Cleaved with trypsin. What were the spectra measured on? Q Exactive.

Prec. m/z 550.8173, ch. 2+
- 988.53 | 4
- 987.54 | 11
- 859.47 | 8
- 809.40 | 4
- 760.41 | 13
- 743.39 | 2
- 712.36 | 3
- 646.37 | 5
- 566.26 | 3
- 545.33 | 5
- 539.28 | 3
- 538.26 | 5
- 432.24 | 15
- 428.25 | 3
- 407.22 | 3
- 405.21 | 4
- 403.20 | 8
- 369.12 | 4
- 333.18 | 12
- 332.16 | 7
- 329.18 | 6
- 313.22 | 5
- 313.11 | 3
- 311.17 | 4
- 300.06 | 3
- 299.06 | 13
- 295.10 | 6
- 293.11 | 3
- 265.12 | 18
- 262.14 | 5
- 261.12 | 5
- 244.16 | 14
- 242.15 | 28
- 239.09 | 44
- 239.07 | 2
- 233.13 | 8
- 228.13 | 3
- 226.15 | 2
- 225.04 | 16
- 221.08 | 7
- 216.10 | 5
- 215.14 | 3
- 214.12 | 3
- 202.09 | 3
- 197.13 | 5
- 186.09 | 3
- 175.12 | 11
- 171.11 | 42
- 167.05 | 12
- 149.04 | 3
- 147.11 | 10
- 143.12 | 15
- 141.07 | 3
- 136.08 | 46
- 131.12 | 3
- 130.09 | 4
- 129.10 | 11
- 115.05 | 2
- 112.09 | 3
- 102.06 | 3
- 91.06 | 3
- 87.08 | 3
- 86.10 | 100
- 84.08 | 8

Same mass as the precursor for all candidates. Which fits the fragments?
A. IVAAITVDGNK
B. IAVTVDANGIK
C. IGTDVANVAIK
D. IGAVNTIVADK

IGAVNTIVADK, choice D. Per candidate, the matched b and y ions number 2 for A, 2 for B, 3 for C and 10 for D.

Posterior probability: 99%
Peak labels:
  84.08 Imm-K-NH3
  86.10 Imm-L/I
  129.10 y1-H2O
  130.09 y1-NH3
  143.12 a2
  147.11 y1
  171.11 b2
  197.13 int. TI-H2O
  214.12 int. VN
  215.14 int. TI
  216.10 int. NT
  228.13 int. GAV
  242.15 b3
  262.14 y2
  311.17 int. NTI-H2O
  329.18 int. NTI
  333.18 y3
  428.25 int. VNTI
  432.24 y4
  539.28 b6-NH3
  545.33 y5
  646.37 y6
  743.39 y7-NH3
  760.41 y7
  987.54 y10